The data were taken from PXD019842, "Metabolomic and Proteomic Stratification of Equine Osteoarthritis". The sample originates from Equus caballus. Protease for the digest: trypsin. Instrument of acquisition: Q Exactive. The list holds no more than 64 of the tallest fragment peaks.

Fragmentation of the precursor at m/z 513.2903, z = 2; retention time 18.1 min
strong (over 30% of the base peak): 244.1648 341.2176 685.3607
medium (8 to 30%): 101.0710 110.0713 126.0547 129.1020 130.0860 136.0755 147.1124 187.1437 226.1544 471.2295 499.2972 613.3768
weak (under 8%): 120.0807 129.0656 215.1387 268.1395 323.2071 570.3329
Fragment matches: 147.1124 y1+; 244.1648 y2+; 341.2176 y3+; 215.1387 b2+; 499.2972 b4+; 570.3329 b5+; 685.3607 b6+; 129.1020 y1-H2O+; 130.0860 y1-NH3+; 226.1544 y2-H2O+; 323.2071 y3-H2O+; 187.1437 a2+; 471.2295 internal QRAD; 101.0710 immonium Q
Best hit: TLQRADPPK
Est. probability: 99%
Modifications: none
Chemical formula: C44H76N14O14
Monoisotopic mass: 1024.5665 Da
Precursor mass error: -0.5 ppm
Intensity explained: 86%